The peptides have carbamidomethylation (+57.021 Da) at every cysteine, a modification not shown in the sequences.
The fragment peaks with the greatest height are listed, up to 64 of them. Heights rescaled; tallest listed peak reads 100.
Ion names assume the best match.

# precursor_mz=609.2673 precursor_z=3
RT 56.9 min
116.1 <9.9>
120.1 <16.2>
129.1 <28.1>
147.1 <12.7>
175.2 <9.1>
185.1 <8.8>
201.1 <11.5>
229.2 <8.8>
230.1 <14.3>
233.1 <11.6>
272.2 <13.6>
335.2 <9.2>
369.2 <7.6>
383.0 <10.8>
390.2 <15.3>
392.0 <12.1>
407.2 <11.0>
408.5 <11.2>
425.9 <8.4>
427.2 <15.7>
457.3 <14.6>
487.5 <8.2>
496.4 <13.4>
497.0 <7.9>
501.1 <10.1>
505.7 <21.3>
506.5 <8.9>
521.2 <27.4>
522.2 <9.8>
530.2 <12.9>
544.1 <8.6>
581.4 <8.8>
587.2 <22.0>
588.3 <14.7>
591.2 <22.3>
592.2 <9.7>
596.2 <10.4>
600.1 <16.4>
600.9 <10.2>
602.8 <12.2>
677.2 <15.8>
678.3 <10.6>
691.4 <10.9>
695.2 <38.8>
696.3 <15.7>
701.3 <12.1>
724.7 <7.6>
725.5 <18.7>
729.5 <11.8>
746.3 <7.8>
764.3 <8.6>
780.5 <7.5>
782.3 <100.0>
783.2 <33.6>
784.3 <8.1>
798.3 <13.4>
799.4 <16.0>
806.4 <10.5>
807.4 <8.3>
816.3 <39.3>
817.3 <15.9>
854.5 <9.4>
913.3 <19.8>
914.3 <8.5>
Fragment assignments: 175.2: y1 +R, 335.2: y2 +C, 521.2: y4 +GE, 695.2: y6 +SS, 782.3: y7 +S, 505.7: y9++ +PM, 230.1: b2 +TK, 390.2: b3 +C, 701.3: b6 +PTI, 816.3: b7 +D, 746.3: b14++, 591.2: y5-NH3, 677.2: y6-H2O, 764.3: y7-H2O, 798.3: b7-H2O, 457.3: y8++ or b8++, 913.3: y8 or b8, 522.2: y4 13C, 592.2: y5-NH3 13C, 696.3: y6 13C, 783.2: y7 13C, 817.3: b7 13C
Leading candidate: TKCPTIDPMSSSGECR
Confidence: almost certain, 99%
PTMs: only the fixed ones | Elemental formula: C71H120N22O28S3 | Theoretical neutral mass: 1824.7805 Da | Precursor error: -0.2 ppm | Explained intensity: 49% | Bond coverage: 9 of 15 | Protein match: Aprataxin and PNK-like factor (Aplf, Q9D842) | Taxon: Mus musculus | Neutral mass: 1824.780 Da | Order taken from the database: T1-K2, P4-I6, P8-M9, G13-E14

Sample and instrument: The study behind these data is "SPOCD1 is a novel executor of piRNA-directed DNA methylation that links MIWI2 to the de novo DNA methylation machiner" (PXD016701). The sample was sourced from Mus musculus. Experimental condition: material: foetal testis; time: embryonic day 16.5; genotype: Spocd1 HA-tagged (Spocd1HA/+); treatment: benzonase; extract: anti-HA immunoprecipitation. The sample was digested using trypsin. Spectra from Orbitrap Fusion Lumos, fragmentation method HCD. Low-resolution MS/MS; allow 0.5 m/z on fragment masses.